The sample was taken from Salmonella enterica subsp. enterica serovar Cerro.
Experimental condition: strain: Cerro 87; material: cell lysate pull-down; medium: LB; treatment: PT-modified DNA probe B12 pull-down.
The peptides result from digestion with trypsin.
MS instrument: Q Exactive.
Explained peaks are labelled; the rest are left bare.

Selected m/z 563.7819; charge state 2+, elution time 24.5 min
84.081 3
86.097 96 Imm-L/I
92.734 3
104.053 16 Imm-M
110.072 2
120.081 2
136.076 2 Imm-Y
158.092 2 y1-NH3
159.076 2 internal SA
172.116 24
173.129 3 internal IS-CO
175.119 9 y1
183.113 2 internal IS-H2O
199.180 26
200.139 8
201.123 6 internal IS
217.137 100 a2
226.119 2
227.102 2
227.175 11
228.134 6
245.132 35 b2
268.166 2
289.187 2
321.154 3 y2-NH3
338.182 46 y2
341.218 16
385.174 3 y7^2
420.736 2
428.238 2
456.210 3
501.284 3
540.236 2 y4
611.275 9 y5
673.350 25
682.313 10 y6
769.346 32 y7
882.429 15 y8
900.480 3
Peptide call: MIISAASDYR
Confidence in the match: 99%
Competing matches: none in contention
Modified residues: none | Precursor error: +0.4 ppm | Bonds covered: 7 of 9 | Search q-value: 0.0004 | Precursor neutral mass: 1125.549 Da | Stretches of unproven order: M1-I2, S7-D8
Probably co-isolated: IINIPSAEAAK/2 at m/z 563.83, with b2 227.175, y3 289.187, b3 341.218, y7 673.350, y9 900.480